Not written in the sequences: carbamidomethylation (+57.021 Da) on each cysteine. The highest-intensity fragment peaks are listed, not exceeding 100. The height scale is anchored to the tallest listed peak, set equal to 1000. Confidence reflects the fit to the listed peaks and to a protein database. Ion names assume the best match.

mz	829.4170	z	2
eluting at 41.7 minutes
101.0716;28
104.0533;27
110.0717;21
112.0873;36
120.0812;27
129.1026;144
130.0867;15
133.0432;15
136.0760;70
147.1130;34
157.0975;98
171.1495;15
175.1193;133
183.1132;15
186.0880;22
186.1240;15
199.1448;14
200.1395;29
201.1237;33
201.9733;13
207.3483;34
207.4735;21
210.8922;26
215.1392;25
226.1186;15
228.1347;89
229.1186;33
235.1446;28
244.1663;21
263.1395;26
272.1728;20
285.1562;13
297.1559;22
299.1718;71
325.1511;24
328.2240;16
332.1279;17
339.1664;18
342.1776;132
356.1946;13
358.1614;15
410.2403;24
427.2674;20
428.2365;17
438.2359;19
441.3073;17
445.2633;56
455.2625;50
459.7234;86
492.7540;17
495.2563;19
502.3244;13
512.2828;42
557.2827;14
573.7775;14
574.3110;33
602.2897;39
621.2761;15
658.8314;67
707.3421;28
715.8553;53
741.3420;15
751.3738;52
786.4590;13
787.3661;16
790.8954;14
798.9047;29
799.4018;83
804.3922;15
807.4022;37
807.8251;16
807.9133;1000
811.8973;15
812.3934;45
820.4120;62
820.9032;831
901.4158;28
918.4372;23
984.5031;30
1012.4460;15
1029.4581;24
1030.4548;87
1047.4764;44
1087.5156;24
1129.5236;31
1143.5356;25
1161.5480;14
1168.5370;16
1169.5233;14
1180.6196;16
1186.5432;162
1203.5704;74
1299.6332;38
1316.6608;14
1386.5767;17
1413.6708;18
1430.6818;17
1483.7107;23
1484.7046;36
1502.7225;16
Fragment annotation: 175.1193 = y_1 +R, 445.2633 = y_3 +NR, 574.3110 = y_4 +E, 804.3922 = y_6 +TE, 918.4372 = y_7 +N, 459.7234 = y_7++, 1047.4764 = y_8 +E, 573.7775 = y_9++ +V, 1203.5704 = y_10 +G, 602.2897 = y_10++, 1316.6608 = y_11 +I, 658.8314 = y_11++, 1430.6818 = y_12 +N, 715.8553 = y_12++, 751.3738 = y_13++ +A, 157.0975 = b_1 +[+43.0058]-L, 228.1347 = b_2 +A, 342.1776 = b_3 +N, 455.2625 = b_4 +I, 512.2828 = b_5 +G, 1483.7107 = b_13, 428.2365 = y_3-NH3, 557.2827 = y_4-NH3, 787.3661 = y_6-NH3, 901.4158 = y_7-NH3, 1030.4548 = y_8-NH3, 1129.5236 = y_9-NH3, 1186.5432 = y_10-NH3, 1299.6332 = y_11-NH3, 1413.6708 = y_12-NH3, 707.3421 = y_12-NH3++, 1484.7046 = y_13-NH3, 325.1511 = b_3-NH3, 438.2359 = b_4-NH3, 495.2563 = b_5-NH3, 129.1026 = a_1, 200.1395 = a_2, 427.2674 = a_4, 820.4120 = parent-H2O++, 820.9032 = parent-NH3++, 186.0880 = internal AN, 201.1237 = internal VE-CO, 229.1186 = internal VE, 285.1562 = internal NIG, 299.1718 = internal ANI, 356.1946 = internal ANIG, 112.0873 = Imm-R-NH3
Possible sequences:
1. [+43.0058]-LANIGVENTEENRR 0.80
2. another sequence or form 0.20
Neutral mass: 1656.819 Da

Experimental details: The sample material stems from Actinia fragacea. Conditions of this sample: extract: SDT buffer protein extract, trypsin digest. The protein sample was treated with trypsin for digestion. The peptide ions were fragmented by HCD; the mass spectrometer was Q Exactive HF.